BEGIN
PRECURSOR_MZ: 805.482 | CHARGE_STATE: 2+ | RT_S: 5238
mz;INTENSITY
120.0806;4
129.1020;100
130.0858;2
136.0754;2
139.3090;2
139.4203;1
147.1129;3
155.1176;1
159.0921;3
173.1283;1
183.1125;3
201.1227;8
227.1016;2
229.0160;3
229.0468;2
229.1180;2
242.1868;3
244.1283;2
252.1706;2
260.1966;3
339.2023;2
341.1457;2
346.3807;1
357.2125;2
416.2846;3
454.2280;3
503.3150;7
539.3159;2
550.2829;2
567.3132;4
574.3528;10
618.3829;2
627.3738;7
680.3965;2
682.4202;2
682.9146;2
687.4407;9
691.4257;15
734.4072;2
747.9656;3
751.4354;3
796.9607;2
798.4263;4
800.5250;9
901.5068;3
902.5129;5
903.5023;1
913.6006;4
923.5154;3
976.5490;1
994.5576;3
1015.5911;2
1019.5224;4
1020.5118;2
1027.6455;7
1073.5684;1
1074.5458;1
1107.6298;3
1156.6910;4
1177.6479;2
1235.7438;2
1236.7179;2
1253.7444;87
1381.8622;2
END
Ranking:
#1 DLKPENLLLASK[Formyl]LK | 80%
#2 DLKPENLLLAS[Formyl]KLK | 10%
The peaks do not settle the modification site.
Organism: Homo sapiens; Precursor neutral mass: 1608.949 Da
Annotation, taking the likeliest candidate: y1-H2O = 129.10, y11 = 1253.74, y12²⁺ = 691.43, y5 = 574.35, y7 = 800.53, y6 = 687.44, a2 = 201.12, y4 = 503.32, y9 = 1027.65, y11²⁺ = 627.37, y10 = 1156.69, y8 = 913.60, internal PENLL = 567.31, y2-H2O = 242.19, internal PENL = 454.23, b10 = 1107.63, y1 = 147.11, b8 = 923.52, y13²⁺ = 747.97, y2 = 260.20, y3 = 416.28, internal PEN = 341.15, parent-NH3²⁺ = 796.96, b3-H2O = 339.20, y12-NH3²⁺ = 682.91, y12 = 1381.86, internal PENLLL = 680.40, internal PE = 227.10, y11-H2O = 1235.74, b2 = 229.12, y1-NH3 = 130.09, y11-NH3 = 1236.72, y12-H2O²⁺ = 682.42, y11-H2O²⁺ = 618.38, internal SK[Formyl] = 244.13, b3 = 357.21, b11-NH3 = 1177.65

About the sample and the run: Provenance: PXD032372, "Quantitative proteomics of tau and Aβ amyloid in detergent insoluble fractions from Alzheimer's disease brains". In terms of species, the sample is from Homo sapiens. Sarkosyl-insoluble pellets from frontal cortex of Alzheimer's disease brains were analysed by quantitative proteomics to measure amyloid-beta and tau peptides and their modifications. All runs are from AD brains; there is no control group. The peptides come from proteins digested with trypsin. Fragmentation was carried out by HCD, with Orbitrap Eclipse as the instrument.